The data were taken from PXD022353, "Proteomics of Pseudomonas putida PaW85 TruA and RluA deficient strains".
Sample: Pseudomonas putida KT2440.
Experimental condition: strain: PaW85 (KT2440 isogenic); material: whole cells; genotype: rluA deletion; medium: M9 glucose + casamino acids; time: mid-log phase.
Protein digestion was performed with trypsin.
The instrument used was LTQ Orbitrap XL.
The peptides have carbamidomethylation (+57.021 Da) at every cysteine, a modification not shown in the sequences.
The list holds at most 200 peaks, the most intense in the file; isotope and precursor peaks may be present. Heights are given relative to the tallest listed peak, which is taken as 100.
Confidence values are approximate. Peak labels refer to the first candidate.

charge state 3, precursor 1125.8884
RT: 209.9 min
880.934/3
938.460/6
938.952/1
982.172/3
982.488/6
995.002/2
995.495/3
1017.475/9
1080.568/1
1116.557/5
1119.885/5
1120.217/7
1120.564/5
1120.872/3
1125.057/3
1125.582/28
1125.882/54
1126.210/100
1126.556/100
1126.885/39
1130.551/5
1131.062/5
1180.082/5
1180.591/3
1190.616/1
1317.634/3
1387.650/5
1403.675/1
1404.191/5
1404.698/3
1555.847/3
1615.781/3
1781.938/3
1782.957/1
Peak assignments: {"880.93": "b16++", "938.46": "b17++", "995.00": "b18++", "1017.48": "y9+", "1116.56": "y10+", "1119.89": "precursor-H2O+++", "1120.22": "precursor-H2O+++ isotope", "1125.88": "precursor+++", "1126.21": "precursor+++ isotope", "1130.55": "b21++", "1131.06": "b21++ isotope", "1180.08": "b22++", "1180.59": "b22++ isotope", "1387.65": "y13+", "1403.68": "y26++", "1615.78": "y15+"}
Call: GFLDHGDEAMKPLVLHDIAEAVGMHESTISR [60%]
Observed mass: 3374.643 Da